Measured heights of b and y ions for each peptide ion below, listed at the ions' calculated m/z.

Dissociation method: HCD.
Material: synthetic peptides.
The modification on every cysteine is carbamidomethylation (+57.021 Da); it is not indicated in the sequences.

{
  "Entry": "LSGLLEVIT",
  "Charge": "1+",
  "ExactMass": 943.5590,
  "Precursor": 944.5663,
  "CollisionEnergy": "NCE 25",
  "mz_values": [233.150, 258.145, 371.229, 461.261, 484.313, 574.345, 613.356, 712.424, 825.508],
  "intensity_values": [2, 5, 17, 3, 14, 2, 34, 100, 36],
  "ann": ["y2", "b3", "b4", "y4", "b5", "y5", "b6", "b7", "b8"]
}

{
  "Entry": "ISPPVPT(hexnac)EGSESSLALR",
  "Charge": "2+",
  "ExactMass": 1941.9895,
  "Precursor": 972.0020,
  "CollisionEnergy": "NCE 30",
  "mz_values": [175.119, 201.123, 288.203, 298.176, 359.240, 395.229, 472.324, 494.297, 559.356, 591.350, 646.388, 775.431, 862.463, 871.944, 919.484, 1048.527],
  "intensity_values": [20, 14, 3, 7, 8, 25, 3, 100, 3, 2, 21, 3, 14, 4, 67, 18],
  "ann": ["y1", "b2", "y2", "b3", "y3", "b4", "y4", "b5", "y5", "b6", "y6", "y7", "y8", "y15++", "y9", "y10"]
}

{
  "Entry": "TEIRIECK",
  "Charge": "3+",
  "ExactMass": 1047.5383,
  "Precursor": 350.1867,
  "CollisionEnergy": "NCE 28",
  "mz_values": [147.113, 231.098, 307.143, 353.189, 409.731, 436.186, 474.253, 549.270, 613.367, 705.371],
  "intensity_values": [8, 9, 21, 8, 100, 2, 70, 3, 2, 3],
  "ann": ["y1", "b2", "y2", "y5++", "y6++", "y3", "y7++", "y4", "b5", "y5"]
}

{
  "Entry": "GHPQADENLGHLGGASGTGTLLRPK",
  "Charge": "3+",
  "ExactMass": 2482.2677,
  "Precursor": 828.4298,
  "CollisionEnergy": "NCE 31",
  "mz_values": [147.113, 195.088, 244.166, 292.140, 400.267, 420.199, 481.720, 491.236, 513.351, 578.760, 606.263, 626.435, 635.302, 663.813, 664.388, 692.324, 727.482, 727.842, 732.918, 761.428, 771.358, 784.504, 817.970, 849.349, 850.393, 874.992, 885.552, 939.513, 942.573, 962.433, 997.027, 1019.454, 1029.605, 1032.545, 1096.575, 1100.642, 1145.101, 1214.685, 1327.769, 1464.828, 1521.850, 1634.934],
  "intensity_values": [3, 100, 6, 1, 3, 2, 7, 2, 2, 16, 2, 2, 5, 3, 3, 3, 1, 2, 4, 3, 2, 5, 2, 1, 2, 2, 2, 7, 6, 10, 5, 9, 10, 15, 5, 3, 76, 36, 14, 2, 5, 2],
  "ann": ["y1", "b2", "y2", "b3", "y3", "b4", "b9++", "b5", "y4", "b11++", "b6", "y5", "b12++", "b13++", "y14++", "b14++", "y6", "b15++", "y15++", "y16++", "b16++", "y7", "y17++", "b8", "b18++", "y18++", "y8", "y19++", "y9", "b9", "y20++", "b10", "y10", "y21++", "y22++", "y11", "y23++", "y13", "y14", "y15", "y16", "y17"]
}

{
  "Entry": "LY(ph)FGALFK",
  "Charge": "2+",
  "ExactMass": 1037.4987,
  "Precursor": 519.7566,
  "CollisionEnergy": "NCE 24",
  "mz_values": [147.113, 294.181, 357.121, 407.265, 478.302, 504.189, 535.324, 561.211, 632.248, 682.392, 745.332, 892.400, 925.422],
  "intensity_values": [13, 17, 76, 6, 3, 8, 18, 2, 12, 100, 10, 3, 45],
  "ann": ["y1", "y2", "b2", "y3", "y4", "b3", "y5", "b4", "b5", "y6", "b6", "b7", "y7"]
}